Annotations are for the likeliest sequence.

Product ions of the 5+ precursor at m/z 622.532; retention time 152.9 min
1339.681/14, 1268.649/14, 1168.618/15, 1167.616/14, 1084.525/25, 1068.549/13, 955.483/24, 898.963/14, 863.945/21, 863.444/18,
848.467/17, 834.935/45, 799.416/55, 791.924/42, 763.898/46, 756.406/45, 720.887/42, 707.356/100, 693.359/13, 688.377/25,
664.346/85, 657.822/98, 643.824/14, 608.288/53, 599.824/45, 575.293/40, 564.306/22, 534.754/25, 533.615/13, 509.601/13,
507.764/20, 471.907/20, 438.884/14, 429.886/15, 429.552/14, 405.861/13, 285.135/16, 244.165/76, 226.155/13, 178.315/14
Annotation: y(2) (244.17); y(9)²⁺ (507.76); y(10)²⁺ (564.31); y(11)²⁺ (599.82); y(12)²⁺ (664.35); y(13)²⁺ (720.89); y(14)²⁺ (756.41); y(15)²⁺ (791.92); y(16)²⁺ (848.47); b(2) (285.14); b(8)²⁺ (534.75); b(9)²⁺ (608.29); b(9)³⁺ (405.86); b(10)²⁺ (657.82); b(10)³⁺ (438.88); b(11)²⁺ (707.36); b(11)³⁺ (471.91); b(12)²⁺ (763.90); b(12)³⁺ (509.60); b(13)²⁺ (799.42); b(14)²⁺ (834.94); y(2)-H2O (226.16)
Top hit: HFFEVDRHFVVLAALEALADRGEIEPK
Match confidence: secure
Monoisotopic mass: 3107.6193 Da
Share of listed intensity explained: 74%
Cleavages seen: 13 of 26
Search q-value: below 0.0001
Residues the ladder does not order: H1-F2, F3-H8, A19-E25, P26-K27

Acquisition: Recorded for this sample: organism: Homo sapiens; method: Orbitrap Fusion Lumos, trypsin digest, EThcD. The proteins had been digested by trypsin. The method of fragmentation was HCD.